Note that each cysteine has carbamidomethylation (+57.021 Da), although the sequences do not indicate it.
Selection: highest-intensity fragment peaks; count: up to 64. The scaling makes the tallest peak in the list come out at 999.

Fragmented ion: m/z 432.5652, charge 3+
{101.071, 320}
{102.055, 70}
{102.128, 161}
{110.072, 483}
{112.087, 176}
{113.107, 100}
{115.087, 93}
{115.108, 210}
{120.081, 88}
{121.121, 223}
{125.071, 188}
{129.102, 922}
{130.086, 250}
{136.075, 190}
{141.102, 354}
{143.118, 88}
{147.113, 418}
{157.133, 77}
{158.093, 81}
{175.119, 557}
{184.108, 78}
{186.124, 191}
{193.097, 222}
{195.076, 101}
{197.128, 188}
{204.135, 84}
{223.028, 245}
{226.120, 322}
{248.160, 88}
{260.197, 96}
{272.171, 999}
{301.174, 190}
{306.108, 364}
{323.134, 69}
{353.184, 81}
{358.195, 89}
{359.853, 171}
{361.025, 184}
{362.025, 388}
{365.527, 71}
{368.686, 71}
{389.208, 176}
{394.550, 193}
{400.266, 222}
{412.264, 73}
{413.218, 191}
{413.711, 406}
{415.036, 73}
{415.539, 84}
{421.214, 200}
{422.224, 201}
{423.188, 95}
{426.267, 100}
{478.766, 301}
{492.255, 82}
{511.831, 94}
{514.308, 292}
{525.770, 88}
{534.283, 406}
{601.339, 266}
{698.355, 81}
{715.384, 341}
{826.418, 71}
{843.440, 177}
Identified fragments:
175.119,y1 +R
272.171,y2 +P
400.266,y3 +K
514.308,y4 +N
601.339,y5 +S
301.174,y5 2+
715.384,y6 +N
358.195,y6 2+
843.440,y7 +Q
422.224,y7 2+
478.766,y8 2+ +I
394.550,y10 3+ +PQ
158.093,y1-NH3
698.355,y6-NH3
826.418,y7-NH3
413.218,y7-H2O 2+
413.711,y7-NH3 2+
534.283,y9-NH3 2+
195.076,b2-NH3
323.134,b3-NH3
184.108,a2
101.071,imm(Q)
112.087,imm(R-NH3)
Hits:
1. NPQIQNSNKPR (confident)
PTMs: none
Molecular formula: C53H90N20O18
Error: -0.3 ppm
Explained intensity: 43%
Measured neutral mass: 1294.674 Da

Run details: This one is from Homo sapiens. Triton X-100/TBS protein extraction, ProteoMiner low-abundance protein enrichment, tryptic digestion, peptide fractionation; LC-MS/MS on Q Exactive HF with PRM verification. Sample conditions: material: liver tissue; method: LC-MS/MS, Q Exactive HF. Digestion protease: trypsin. Fragmentation type: HCD.